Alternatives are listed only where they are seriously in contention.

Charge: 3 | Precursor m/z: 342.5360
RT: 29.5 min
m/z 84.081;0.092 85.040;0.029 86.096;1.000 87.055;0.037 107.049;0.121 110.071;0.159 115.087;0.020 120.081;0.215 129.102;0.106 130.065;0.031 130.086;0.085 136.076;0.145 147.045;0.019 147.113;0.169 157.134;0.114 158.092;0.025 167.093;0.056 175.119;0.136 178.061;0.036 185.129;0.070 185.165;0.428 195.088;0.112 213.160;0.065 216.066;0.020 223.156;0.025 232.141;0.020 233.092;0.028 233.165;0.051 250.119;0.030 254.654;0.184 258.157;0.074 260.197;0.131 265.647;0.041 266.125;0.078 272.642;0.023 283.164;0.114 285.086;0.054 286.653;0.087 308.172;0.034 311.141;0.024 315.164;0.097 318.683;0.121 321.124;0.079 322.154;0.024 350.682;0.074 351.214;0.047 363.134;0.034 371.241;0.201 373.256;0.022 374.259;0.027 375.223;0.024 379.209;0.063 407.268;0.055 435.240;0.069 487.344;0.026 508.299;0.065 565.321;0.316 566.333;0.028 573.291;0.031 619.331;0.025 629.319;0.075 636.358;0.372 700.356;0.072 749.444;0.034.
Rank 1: LVLAGHLM[Oxidation]R - 0.99
Elemental formula: C45H80N14O11S
Monoisotopic mass: 1024.5852 Da
Mass error: +1.0 ppm
Bonds covered: 7 of 8
Protein match: Myosin H (TGME49_243250, A0A125YQD4)
Taxon: Toxoplasma gondii
Peak annotations:
m/z 84.081;0.092 [none] 85.040;0.029 [none] 86.096;1.000 [imm. L/I] 87.055;0.037 [none] 107.049;0.121 [none] 110.071;0.159 [imm. H] 115.087;0.020 [none] 120.081;0.215 [none] 129.102;0.106 [none] 130.065;0.031 [none] 130.086;0.085 [none] 136.076;0.145 [none] 147.045;0.019 [none] 147.113;0.169 [none] 157.134;0.114 [none] 158.092;0.025 [y1-NH3] 167.093;0.056 [none] 175.119;0.136 [y1] 178.061;0.036 [none] 185.129;0.070 [none] 185.165;0.428 [a2] 195.088;0.112 [none] 213.160;0.065 [b2] 216.066;0.020 [none] 223.156;0.025 [none] 232.141;0.020 [none] 233.092;0.028 [none] 233.165;0.051 [none] 250.119;0.030 [none] 254.654;0.184 [y4-CH4SO^2] 258.157;0.074 [y2-CH4SO] 260.197;0.131 [none] 265.647;0.041 [none] 266.125;0.078 [int. AGH] 272.642;0.023 [none] 283.164;0.114 [y5-CH4SO^2] 285.086;0.054 [none] 286.653;0.087 [y4^2] 308.172;0.034 [int. GHL] 311.141;0.024 [none] 315.164;0.097 [y5^2] 318.683;0.121 [y6-CH4SO^2] 321.124;0.079 [none] 322.154;0.024 [y2] 350.682;0.074 [y6^2] 351.214;0.047 [none] 363.134;0.034 [none] 371.241;0.201 [y3-CH4SO] 373.256;0.022 [none] 374.259;0.027 [none] 375.223;0.024 [none] 379.209;0.063 [int. LAGH] 407.268;0.055 [none] 435.240;0.069 [y3] 487.344;0.026 [none] 508.299;0.065 [y4-CH4SO] 565.321;0.316 [y5-CH4SO] 566.333;0.028 [none] 573.291;0.031 [none] 619.331;0.025 [none] 629.319;0.075 [y5] 636.358;0.372 [y6-CH4SO] 700.356;0.072 [y6] 749.444;0.034 [y7-CH4SO].

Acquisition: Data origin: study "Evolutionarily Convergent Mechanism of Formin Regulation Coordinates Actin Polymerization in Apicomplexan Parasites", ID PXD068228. The sample under study is from Toxoplasma gondii ME49. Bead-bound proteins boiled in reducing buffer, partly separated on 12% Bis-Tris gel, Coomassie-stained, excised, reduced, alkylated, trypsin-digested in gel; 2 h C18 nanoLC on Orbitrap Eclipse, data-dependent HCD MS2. Sample details: strain: ME49; extract: in-gel tryptic digest. Protease for the digest: trypsin. MS used: Orbitrap Eclipse.